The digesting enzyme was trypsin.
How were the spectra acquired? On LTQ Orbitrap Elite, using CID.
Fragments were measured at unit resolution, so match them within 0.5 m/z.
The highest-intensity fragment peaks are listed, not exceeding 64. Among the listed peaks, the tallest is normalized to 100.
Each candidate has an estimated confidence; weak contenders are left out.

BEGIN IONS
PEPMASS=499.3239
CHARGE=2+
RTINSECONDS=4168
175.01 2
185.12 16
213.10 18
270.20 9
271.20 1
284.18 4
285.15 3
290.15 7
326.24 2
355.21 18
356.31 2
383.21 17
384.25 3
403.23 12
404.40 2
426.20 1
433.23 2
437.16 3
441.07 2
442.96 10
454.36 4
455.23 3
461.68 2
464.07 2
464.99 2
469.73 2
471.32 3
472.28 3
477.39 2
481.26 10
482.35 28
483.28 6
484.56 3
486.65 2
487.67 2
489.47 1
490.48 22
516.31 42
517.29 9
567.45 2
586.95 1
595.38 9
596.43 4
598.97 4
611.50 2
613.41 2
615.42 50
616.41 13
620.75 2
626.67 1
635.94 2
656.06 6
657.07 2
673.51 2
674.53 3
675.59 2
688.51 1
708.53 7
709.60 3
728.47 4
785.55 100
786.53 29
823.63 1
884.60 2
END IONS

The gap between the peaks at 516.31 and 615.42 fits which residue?
Spacing 99.11 -> valine (V), residue mass 99.07.

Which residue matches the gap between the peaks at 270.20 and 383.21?
Subtraction gives 113.01, which matches the residue mass of leucine or isoleucine (L/I) (113.08).

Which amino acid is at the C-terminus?
R, arginine.

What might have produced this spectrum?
{"LVGLVLLDR": "99%"}

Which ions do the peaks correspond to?
185.12 (a2+) | 213.10 (b2+) | 270.20 (b3+) | 290.15 (y2+) | 383.21 (b4+) | 384.25 (b4+ 13C) | 403.23 (y3+) | 404.40 (y3+ 13C) | 442.96 (y8++) | 454.36 (a5+) | 482.35 (b5+) | 483.28 (b5+ 13C) | 490.48 (parent-H2O++) | 516.31 (y4+) | 517.29 (y4+ 13C) | 595.38 (b6+) | 596.43 (b6+ 13C) | 615.42 (y5+) | 616.41 (y5+ 13C) | 708.53 (b7+) | 709.60 (b7+ 13C) | 728.47 (y6+) | 785.55 (y7+) | 786.53 (y7+ 13C)

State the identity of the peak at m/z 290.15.
The peak at m/z 290.15 is y2+: the last 2 residues (DR), charge 1+.

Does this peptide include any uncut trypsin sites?
Zero missed sites.

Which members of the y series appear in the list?
y2, y3, y4, y5, y6, y7 and y8.